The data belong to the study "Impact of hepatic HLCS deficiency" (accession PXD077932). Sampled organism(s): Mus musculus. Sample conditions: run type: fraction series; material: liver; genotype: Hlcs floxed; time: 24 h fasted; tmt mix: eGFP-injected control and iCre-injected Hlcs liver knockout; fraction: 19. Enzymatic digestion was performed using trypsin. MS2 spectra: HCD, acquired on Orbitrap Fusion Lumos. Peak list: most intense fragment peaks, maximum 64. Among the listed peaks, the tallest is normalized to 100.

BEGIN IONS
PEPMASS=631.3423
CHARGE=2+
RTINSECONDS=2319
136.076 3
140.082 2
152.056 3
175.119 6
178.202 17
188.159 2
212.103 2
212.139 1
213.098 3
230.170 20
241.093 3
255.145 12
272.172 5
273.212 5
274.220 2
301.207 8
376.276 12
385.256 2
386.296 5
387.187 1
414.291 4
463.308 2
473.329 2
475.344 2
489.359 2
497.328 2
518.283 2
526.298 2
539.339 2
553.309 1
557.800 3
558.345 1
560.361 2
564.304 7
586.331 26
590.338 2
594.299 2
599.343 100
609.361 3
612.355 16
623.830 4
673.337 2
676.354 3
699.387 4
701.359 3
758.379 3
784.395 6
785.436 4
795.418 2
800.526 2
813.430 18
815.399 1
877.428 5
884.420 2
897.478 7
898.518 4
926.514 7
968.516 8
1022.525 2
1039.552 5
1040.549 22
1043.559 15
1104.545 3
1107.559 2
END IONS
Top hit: [TMT6plex]-ALM[Oxidation]DSNLPR
Confidence: almost certain
Modified residues: a TMT 6/10/11-plex tag on the N-terminus and oxidation on M3 | Molecular formula: C50[13C]4H93N14[15N]O17S | Calculated monoisotopic mass: 1260.6699 Da | Bonds covered: 7 of 8 | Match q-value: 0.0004 | Source protein: Huntingtin (Htt, P42859) | Order not fixed by the main ion series: S5-N6
Explained peaks: y1 at 175.119, cleaved tag at 230.170, y2-NH3 at 255.145, y2 at 272.172, a1 at 273.212, b1 at 301.207, y3 at 385.256, a2 at 386.296, b2 at 414.291, b3-CH4SO at 497.328, y5 at 586.331, precursor-CH4SO++ at 599.343, b4-CH4SO at 612.355, b4 at 676.354, b5-CH4SO at 699.387, y6 at 701.359, y7-CH4SO at 784.395, b6-CH4SO at 813.430, b6 at 877.428, y8-CH4SO at 897.478, b7-CH4SO at 926.514